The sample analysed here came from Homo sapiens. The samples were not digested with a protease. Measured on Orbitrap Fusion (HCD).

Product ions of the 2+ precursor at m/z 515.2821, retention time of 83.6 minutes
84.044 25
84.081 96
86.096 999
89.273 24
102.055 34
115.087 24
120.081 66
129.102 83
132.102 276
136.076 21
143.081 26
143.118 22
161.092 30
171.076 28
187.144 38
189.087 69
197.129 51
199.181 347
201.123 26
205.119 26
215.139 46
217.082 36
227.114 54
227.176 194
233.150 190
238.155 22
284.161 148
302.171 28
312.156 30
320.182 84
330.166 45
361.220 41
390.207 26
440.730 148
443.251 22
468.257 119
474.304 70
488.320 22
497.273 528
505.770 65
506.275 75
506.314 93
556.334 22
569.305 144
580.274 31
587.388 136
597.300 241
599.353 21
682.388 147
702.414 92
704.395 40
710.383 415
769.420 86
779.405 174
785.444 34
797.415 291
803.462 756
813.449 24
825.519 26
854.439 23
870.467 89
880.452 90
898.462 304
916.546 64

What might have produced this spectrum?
{"[Gln->pyro-Glu]-QLSRELSTL": "99%"}

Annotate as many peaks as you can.
132.102 -> y1 +L | 233.150 -> y2 +T | 320.182 -> y3 +S | 312.156 -> b3 +[Gln->pyro-Glu]-QLS | 468.257 -> b4 +R | 597.300 -> b5 +E | 710.383 -> b6 +L | 797.415 -> b7 +S | 898.462 -> b8 +T | 215.139 -> y2-H2O | 302.171 -> y3-H2O | 580.274 -> b5-NH3 | 779.405 -> b7-H2O | 390.207 -> b7-H2O²⁺ | 880.452 -> b8-H2O | 440.730 -> b8-H2O²⁺ | 84.044 -> a1 | 197.129 -> a2 | 284.161 -> a3 | 569.305 -> a5 | 682.388 -> a6 | 769.420 -> a7 | 870.467 -> a8 | 506.275 -> precursor-H2O²⁺ | 161.092 -> ST-CO internal | 171.076 -> ST-H2O internal | 189.087 -> ST internal | 201.123 -> LS internal | 330.166 -> ELS internal | 86.096 -> L/I immonium | 102.055 -> E immonium
Likely co-fragmented peptide: IITDLLRSV (2+, m/z 515.32): 205.119 -> y2 | 227.176 -> b2 | 361.220 -> y3 | 443.251 -> b4 | 474.304 -> y4 | 556.334 -> b5 | 587.388 -> y5 | 702.414 -> y6 | 803.462 -> y7 | 825.519 -> b7 | 916.546 -> y8